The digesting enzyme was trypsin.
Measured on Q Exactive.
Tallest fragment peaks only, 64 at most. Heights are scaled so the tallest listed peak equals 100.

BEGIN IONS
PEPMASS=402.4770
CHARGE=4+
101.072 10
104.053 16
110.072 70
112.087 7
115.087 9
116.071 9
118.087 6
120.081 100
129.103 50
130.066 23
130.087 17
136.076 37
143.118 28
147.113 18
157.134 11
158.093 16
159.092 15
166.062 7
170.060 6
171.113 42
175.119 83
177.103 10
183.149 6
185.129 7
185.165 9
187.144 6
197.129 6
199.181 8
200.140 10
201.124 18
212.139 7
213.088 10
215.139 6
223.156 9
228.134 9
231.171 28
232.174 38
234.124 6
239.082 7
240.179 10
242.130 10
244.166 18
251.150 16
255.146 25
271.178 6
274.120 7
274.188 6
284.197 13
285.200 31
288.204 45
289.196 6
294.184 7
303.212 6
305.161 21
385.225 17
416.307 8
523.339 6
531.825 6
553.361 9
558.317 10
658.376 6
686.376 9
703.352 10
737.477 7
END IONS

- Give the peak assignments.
  m/z 175.119: y1
m/z 303.212: y2
m/z 553.361: y4
m/z 737.477: y6
m/z 284.197: y7^3
m/z 531.825: y9^2
m/z 158.093: y1-17
m/z 200.140: y3-17^2
m/z 104.053: imm M
m/z 110.072: imm H
m/z 112.087: imm R-17
m/z 136.076: imm Y

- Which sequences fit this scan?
  MYLHPDIALHLKR
Confidence: 0.99

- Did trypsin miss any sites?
  Missed cleavage count: 1; located after K12.

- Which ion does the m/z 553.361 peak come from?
  Ion: y4. m/z: 553.361. Corresponds to the last 4 residues (HLKR), charge 1+.

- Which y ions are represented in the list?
  y1, y2, y4, y6, y7 and y9.

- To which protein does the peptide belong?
  Cullin-1 (cul-1, V5IP38), residues 278 to 290.